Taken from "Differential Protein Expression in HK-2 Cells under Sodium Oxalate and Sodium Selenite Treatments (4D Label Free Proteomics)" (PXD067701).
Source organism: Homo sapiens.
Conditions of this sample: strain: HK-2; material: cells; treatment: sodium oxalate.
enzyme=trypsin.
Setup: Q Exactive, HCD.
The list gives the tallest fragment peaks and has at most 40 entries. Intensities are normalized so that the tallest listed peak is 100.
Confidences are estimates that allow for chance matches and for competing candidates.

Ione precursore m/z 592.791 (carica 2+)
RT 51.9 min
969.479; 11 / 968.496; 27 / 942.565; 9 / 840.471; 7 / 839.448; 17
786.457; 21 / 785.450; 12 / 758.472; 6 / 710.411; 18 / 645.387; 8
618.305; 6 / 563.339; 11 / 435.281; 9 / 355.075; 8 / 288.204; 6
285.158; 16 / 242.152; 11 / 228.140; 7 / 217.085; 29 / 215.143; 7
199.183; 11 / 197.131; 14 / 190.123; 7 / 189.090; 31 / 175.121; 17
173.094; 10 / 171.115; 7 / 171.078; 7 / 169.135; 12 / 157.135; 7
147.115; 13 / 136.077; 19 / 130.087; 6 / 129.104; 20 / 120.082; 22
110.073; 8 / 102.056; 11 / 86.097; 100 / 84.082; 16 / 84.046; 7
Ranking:
1) SEEEFQFLR (near certain)
PTMs: none; Monoisotopic mass: 1183.5510 Da; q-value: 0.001; Protein match: Protein PML (PML, P29590); Residues: 48-56; Organism: Homo sapiens; Observed mass: 1183.567 Da; Stretches of unproven order: S1-E2
Annotation:
m/z 84.046: immonium E-H2O
m/z 86.097: immonium L/I
m/z 102.056: immonium E
m/z 120.082: immonium F
m/z 175.121: y1
m/z 189.090: a2
m/z 217.085: b2
m/z 288.204: y2
m/z 435.281: y3
m/z 563.339: y4
m/z 710.411: y5
m/z 839.448: y6
m/z 968.496: y7